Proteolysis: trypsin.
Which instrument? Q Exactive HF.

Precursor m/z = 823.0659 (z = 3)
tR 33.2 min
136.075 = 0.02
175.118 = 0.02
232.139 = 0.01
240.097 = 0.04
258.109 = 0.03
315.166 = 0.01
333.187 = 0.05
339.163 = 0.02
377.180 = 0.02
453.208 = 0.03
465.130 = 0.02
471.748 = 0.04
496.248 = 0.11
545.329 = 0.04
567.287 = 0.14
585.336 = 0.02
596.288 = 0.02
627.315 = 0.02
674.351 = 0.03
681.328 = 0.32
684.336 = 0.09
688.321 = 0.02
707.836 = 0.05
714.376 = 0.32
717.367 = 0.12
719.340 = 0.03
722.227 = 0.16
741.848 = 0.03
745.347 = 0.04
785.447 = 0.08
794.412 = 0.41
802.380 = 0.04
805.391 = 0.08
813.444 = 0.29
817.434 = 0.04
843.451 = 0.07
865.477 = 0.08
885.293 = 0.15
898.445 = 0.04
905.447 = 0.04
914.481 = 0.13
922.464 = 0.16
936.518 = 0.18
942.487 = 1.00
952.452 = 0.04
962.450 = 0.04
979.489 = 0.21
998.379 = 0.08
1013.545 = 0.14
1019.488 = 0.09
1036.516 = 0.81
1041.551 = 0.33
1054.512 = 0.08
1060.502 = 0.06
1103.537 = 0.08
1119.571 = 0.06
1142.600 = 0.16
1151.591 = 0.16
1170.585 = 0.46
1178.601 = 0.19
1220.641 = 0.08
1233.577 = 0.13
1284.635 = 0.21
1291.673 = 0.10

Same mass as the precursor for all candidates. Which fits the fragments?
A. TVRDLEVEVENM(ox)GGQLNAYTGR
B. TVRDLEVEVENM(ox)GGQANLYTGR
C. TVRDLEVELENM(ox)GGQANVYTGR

A (TVRDLEVEVENM(ox)GGQLNAYTGR).

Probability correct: 99%
Ions assigned: 136.075 immonium Y, 175.118 y1, 232.139 y2, 333.187 y3, 471.748 b8^2, 496.248 y4, 567.287 y5, 585.336 b5, 681.328 y6, 707.836 b12-NH3^2, 714.376 b6, 785.447 a7, 794.412 y7, 813.444 b7, 905.447 y8-NH3, 922.464 y8, 942.487 b8, 979.489 y9, 1019.488 y10-NH3, 1036.516 y10, 1041.551 b9, 1142.600 a10, 1170.585 b10, 1284.635 b11